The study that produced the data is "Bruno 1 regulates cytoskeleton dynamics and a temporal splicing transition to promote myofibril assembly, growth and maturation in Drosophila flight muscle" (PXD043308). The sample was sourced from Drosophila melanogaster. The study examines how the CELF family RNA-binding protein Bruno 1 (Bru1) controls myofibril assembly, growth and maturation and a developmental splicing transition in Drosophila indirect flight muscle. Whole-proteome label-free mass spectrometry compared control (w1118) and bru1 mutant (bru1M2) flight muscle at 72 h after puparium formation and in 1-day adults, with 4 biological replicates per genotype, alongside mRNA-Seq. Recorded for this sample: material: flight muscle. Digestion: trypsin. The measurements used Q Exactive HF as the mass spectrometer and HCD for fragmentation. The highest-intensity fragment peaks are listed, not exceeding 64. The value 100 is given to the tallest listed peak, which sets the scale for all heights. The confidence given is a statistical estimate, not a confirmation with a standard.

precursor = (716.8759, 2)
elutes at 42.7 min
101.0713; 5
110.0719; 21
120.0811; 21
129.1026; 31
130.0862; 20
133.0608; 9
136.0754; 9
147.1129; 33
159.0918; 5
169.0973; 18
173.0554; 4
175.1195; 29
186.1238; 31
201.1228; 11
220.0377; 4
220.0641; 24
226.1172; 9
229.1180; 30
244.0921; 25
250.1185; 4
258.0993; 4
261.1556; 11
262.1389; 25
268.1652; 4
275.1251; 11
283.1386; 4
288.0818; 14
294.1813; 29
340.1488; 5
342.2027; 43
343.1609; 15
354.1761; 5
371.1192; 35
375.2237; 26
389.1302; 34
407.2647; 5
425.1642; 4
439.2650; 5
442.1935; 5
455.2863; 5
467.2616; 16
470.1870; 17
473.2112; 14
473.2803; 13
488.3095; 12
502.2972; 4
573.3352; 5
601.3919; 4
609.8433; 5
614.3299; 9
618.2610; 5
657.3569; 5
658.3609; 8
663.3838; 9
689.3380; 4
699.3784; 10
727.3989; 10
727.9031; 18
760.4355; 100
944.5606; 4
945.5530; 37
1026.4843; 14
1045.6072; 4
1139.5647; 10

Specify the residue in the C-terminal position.
Lysine, symbol K.

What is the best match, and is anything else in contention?
DGDTVK[Carbamidomethyl]PGQALFK
ID confidence: 90%

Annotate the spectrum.
760.4355  y7
945.5530  y8
371.1192  b4-H2O
389.1302  b4
147.1129  y1
129.1026  y1-H2O
294.1813  y2
120.0811  immonium F
130.0862  y1-NH3
470.1870  b5-H2O
467.2616  int(PGQAL)
288.0818  b3
1026.4843  b10
473.2803  y8++
201.1228  int(TV)
1139.5647  b11
614.3299  int(PGQALF)
663.3838  y6
439.2650  int(VK[Carbamidomethyl]PG)
354.1761  int(PGQA)
101.0713  immonium Q
573.3352  y10++
407.2647  y3
173.0554  b2
283.1386  int(PGQ)

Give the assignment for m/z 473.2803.
The identity of the m/z 473.2803 peak is y8++: the last 8 residues (KPGQALFK), charge 2+.

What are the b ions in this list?
b2, b3, b4, b10 and b11.